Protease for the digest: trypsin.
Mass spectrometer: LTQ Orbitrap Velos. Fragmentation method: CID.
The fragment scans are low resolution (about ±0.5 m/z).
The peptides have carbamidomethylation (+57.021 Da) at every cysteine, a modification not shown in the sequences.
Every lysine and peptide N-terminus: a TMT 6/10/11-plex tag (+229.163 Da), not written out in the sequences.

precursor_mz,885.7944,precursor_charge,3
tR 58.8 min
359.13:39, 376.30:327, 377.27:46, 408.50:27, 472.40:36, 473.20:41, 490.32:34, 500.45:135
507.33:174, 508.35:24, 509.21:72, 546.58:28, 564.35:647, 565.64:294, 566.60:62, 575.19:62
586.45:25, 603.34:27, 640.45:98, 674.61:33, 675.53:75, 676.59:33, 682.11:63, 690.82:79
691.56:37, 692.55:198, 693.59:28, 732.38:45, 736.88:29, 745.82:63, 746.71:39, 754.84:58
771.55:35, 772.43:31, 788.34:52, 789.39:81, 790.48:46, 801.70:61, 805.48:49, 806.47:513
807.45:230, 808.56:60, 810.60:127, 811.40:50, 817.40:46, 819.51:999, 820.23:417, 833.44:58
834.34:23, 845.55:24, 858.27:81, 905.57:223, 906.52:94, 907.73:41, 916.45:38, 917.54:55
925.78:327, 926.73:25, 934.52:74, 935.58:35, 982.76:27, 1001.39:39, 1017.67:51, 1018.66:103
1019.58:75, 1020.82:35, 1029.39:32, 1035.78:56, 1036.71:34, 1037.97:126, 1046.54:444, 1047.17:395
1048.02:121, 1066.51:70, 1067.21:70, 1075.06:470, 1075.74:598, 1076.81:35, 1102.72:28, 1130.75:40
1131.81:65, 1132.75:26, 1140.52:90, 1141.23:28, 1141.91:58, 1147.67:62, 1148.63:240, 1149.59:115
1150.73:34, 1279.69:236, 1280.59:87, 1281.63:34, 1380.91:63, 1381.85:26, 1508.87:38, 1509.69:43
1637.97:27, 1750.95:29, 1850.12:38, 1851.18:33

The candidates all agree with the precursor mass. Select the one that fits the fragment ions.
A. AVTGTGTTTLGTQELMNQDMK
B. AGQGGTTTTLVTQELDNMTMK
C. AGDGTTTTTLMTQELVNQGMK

Answer: C
Matched b and y fragment ions: 5 for A, 3 for B and 22 for C.

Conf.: firm
Assignments:
y1+ 376.30
y1+ M+1 377.27
b3+ 473.20
y2-NH3+ 490.32
y2+ 507.33
y2+ M+1 508.35
y3+ 564.35
a5+ 603.34
b11++ 640.45
y4+ 692.55
y4+ M+1 693.59
b6+ 732.38
y5-NH3+ 789.39
y5-NH3+ M+1 790.48
a7+ 805.48
y5+ 806.47
y5+ M+1 807.45
b14-H2O++ 810.60
b14++ 819.51
b7+ 833.44
b7+ M+1 834.34
y6+ 905.57
b16++ 925.78
b8+ 934.52
b8+ M+1 935.58
y7+ 1018.66
y7+ M+1 1019.58
b18-H2O++ or b18-NH3++ 1037.97
b18++ 1046.54
b19++ 1075.06
b20++ or y19-H2O++ 1140.52
y8+ 1147.67
b10+ 1148.63
b11+ 1279.69
b11+ M+1 1280.59
b13+ 1508.87
b13+ M+1 1509.69
b14+ 1637.97
b15+ 1750.95
b16+ 1850.12
b16+ M+1 1851.18